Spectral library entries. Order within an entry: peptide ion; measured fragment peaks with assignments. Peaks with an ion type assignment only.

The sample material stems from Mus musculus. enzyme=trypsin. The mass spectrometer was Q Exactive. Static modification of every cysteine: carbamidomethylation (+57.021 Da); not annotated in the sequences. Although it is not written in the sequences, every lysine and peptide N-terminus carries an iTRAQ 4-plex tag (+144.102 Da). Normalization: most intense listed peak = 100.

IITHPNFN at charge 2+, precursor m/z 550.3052
454.314 : 100% (b_3-H2O)
212.103 : 100% (int(PN))
472.325 : 60% (b_3)
410.743 : 55% (b_6(2+))
581.390 : 42% (a_4)
371.277 : 35% (b_2)
609.384 : 34% (b_4)
110.071 : 33% (imm. H)
258.193 : 33% (b_1)
145.108 : 28% (cleaved tag)
474.198 : 28% (y_4-NH3)
184.108 : 26% (int(PN-CO))
359.171 : 24% (int(PNF))
491.225 : 22% (y_4)
591.374 : 21% (b_4-H2O)
305.196 : 21% (b_4(2+))
262.118 : 15% (y_2-H2O)
230.198 : 12% (a_1)
120.081 : 12% (imm. F)
280.129 : 11% (y_2)
541.791 : 9% (parent-NH3(2+))
352.197 : 8% (int(ITH))
133.061 : 7% (y_1)
263.102 : 7% (y_2-NH3)
377.145 : 7% (y_3-NH3)
444.330 : 6% (a_3)
484.277 : 5% (b_7(2+))
Posterior probability: 0.98

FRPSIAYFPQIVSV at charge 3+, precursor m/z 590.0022
490.278 : 100% (b_7(2+))
563.812 : 92% (b_8(2+))
979.548 : 84% (b_7)
1126.617 : 79% (b_8)
120.081 : 69% (imm. F)
226.119 : 67% (int(PQ))
1098.621 : 50% (a_8)
205.118 : 45% (y_2)
816.485 : 36% (b_6)
136.076 : 25% (imm. Y)
408.746 : 24% (b_6(2+))
951.552 : 20% (a_7)
187.108 : 17% (y_2-H2O)
676.367 : 13% (b_10(2+))
198.124 : 11% (int(PQ-CO))
1351.729 : 11% (b_10)
118.086 : 11% (y_1)
1323.732 : 9% (a_10)
448.277 : 7% (b_2)
612.340 : 6% (b_9(2+))
373.186 : 6% (int(FPQ))
339.202 : 6% (int(PQI))
145.108 : 5% (cleaved tag)
185.165 : 4% (int(IV-CO))
717.453 : 4% (a_5)
101.071 : 4% (imm. Q)
788.492 : 4% (a_6)
962.520 : 4% (b_7-NH3)
745.452 : 4% (b_5)
245.128 : 3% (int(FP))
799.456 : 3% (b_6-NH3)
213.160 : 3% (int(IV))
Posterior probability: 0.99

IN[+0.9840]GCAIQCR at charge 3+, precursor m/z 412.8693
175.119 : 100% (y_1)
145.108 : 77% (cleaved tag)
463.207 : 75% (y_3)
590.273 : 39% (b_4)
158.092 : 34% (y_1-NH3)
258.193 : 32% (b_1)
373.221 : 29% (b_2)
576.291 : 25% (y_4)
335.149 : 22% (y_2)
446.181 : 21% (y_3-NH3)
318.122 : 19% (y_2-NH3)
562.279 : 19% (a_4)
230.198 : 15% (a_1)
133.043 : 14% (imm. C(cam))
647.330 : 13% (y_5)
430.242 : 13% (b_3)
661.308 : 12% (b_5)
633.316 : 12% (a_5)
101.071 : 11% (imm. Q)
402.246 : 10% (a_3)
112.087 : 9% (imm. R-NH3)
445.197 : 8% (y_3-H2O)
Posterior probability: 0.99

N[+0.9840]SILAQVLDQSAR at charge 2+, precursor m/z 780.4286
461.246 : 100% (y_4)
347.168 : 69% (b_2)
987.522 : 57% (y_9)
460.252 : 54% (b_3)
175.119 : 47% (y_1)
1100.605 : 45% (y_10)
260.136 : 39% (b_1)
573.337 : 38% (b_4)
432.257 : 37% (a_3)
1300.720 : 35% (y_12)
145.108 : 31% (cleaved tag)
772.433 : 26% (b_6)
644.376 : 25% (b_5)
442.242 : 21% (b_3-H2O)
788.426 : 21% (y_7)
916.485 : 19% (y_8)
689.357 : 17% (y_6)
1213.690 : 14% (y_11)
545.343 : 13% (a_4)
443.236 : 13% (y_4-H2O)
158.092 : 12% (y_1-NH3)
329.158 : 12% (b_2-H2O)
576.272 : 11% (y_5)
899.458 : 10% (y_8-NH3)
200.103 : 10% (int(AQ))
313.187 : 10% (int(LAQ))
246.156 : 9% (y_2)
333.188 : 8% (y_3)
444.220 : 8% (y_4-NH3)
299.170 : 7% (int(AQV))
319.174 : 7% (a_2)
229.129 : 6% (y_2-NH3)
871.503 : 6% (b_7)
315.174 : 6% (y_3-H2O)
101.071 : 6% (imm. Q)
244.093 : 6% (int(DQ))
412.255 : 5% (int(LAQV))
316.161 : 5% (y_3-NH3)
559.247 : 5% (y_5-NH3)
232.140 : 5% (a_1)
Posterior probability: 0.99